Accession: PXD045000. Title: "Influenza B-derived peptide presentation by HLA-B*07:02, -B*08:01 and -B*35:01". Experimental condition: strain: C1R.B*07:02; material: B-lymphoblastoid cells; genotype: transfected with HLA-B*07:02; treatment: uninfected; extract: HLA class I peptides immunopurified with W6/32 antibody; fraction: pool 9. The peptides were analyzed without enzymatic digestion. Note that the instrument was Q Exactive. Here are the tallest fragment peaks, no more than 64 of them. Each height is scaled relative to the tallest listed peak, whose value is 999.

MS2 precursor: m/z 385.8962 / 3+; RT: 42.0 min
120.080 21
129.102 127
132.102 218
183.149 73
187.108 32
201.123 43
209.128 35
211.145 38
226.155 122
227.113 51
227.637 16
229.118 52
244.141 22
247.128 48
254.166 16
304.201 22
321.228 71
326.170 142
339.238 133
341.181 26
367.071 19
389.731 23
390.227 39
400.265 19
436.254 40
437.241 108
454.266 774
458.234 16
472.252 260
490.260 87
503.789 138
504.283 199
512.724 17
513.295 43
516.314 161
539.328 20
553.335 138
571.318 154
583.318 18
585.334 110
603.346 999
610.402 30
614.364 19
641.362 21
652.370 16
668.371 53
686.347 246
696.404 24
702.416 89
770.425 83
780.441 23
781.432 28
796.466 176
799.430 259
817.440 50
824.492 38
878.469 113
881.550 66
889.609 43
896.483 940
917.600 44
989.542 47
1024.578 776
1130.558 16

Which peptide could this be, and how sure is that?
1) KPIDVSRLDL, 0.99

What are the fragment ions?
{"y5": 603.346, "b9": 1024.578, "b4": 454.266, "internal SRLD": 472.252, "y7-H2O": 799.430, "y1": 132.102, "b9-NH3++": 504.283, "b7": 796.466, "y4": 516.314, "internal PID": 326.170, "b5": 553.335, "b9-H2O++": 503.789, "b3": 339.238, "b2": 226.155, "y5-H2O": 585.334, "b4-NH3": 437.241, "y6": 702.416, "internal PI-CO": 183.149, "b3-H2O": 321.228, "internal PIDVSR": 668.371, "y2-H2O": 229.118, "y7": 817.440, "y2": 247.128, "b4-H2O": 436.254, "b7-NH3++": 390.227, "internal PI": 211.145, "b2-NH3": 209.128, "internal VS": 187.108, "b7-H2O++": 389.731, "internal SR": 244.141, "internal DVSR": 458.234, "b4++": 227.637}

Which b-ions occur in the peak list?
b2, b3, b4, b5, b7 and b9.